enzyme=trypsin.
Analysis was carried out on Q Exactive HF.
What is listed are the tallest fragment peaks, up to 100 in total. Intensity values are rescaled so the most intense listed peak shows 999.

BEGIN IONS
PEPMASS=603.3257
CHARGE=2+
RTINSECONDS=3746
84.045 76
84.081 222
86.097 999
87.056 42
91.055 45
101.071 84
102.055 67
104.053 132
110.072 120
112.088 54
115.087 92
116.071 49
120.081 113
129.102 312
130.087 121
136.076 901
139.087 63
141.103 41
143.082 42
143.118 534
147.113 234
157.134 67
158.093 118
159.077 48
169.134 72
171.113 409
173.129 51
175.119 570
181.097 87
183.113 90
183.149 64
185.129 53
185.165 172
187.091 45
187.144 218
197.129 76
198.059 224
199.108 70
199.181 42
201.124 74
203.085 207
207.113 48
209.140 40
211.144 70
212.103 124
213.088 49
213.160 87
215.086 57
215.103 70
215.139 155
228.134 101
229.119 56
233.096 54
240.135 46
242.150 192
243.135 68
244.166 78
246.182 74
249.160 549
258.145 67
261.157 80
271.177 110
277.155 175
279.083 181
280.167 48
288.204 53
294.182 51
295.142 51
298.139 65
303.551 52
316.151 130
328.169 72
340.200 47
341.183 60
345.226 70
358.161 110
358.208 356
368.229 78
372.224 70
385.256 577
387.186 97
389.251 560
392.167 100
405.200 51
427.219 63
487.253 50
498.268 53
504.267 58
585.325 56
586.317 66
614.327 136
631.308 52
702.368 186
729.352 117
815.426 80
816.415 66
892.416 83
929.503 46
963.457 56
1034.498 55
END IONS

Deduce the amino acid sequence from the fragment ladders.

The precursor, m/z 603.3257 with charge state 2+, has neutral mass 1204.637 Da.

Reading the y ions from the C-terminus, with water plus a proton (19.018) as the start:
y1 147.113: +128.095 = K
y3 405.200: +258.087 = a mass that would fit E + E
y4 504.267: +99.067 = V
y6 702.368: +198.101 = a gap that may be P + T (this step gives no order)
y7 816.415: +114.047 = N
y8 929.503: +113.088 = L/I
Remaining mass between the last y ion and MH+: 276.14 = a gap that may be L/I + Y (this step gives no order)

That gives <gap 276.14>LN<gap 198.101>V<gap 258.087>K; these steps do not settle the rest. Read L as L or I.

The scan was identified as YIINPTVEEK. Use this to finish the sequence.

276.14 = YI (calculated 276.147)
198.101 = PT (calculated 198.100)
258.087 = EE (calculated 258.085)
Total: 1204.634 Da calculated, 1204.637 Da from the precursor.

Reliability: 99%
Identified fragments: 84.045 is imm(E-H2O), 84.081 is imm(K-NH3), 86.097 is imm(L/I), 87.056 is imm(N), 102.055 is imm(E), 129.102 is y1-H2O+, 130.087 is y1-NH3+, 136.076 is imm(Y), 147.113 is y1+, 249.160 is a2+, 258.145 is y2-H2O+, 277.155 is b2+, 358.161 is int. VEE, 387.186 is y3-H2O+, 405.200 is y3+, 427.219 is int. PTVE, 487.253 is b4-NH3+, 504.267 is y4+, 702.368 is y6+, 816.415 is y7+, 929.503 is y8+
Further peaks fit a co-eluting peptide: M[+15.9949]MIALDGTPNK (2+, m/z 603.80): 261.157 is y2+, 279.083 is b2+, 358.208 is y3+, 392.167 is b3+, 631.308 is y6+, 815.426 is y8+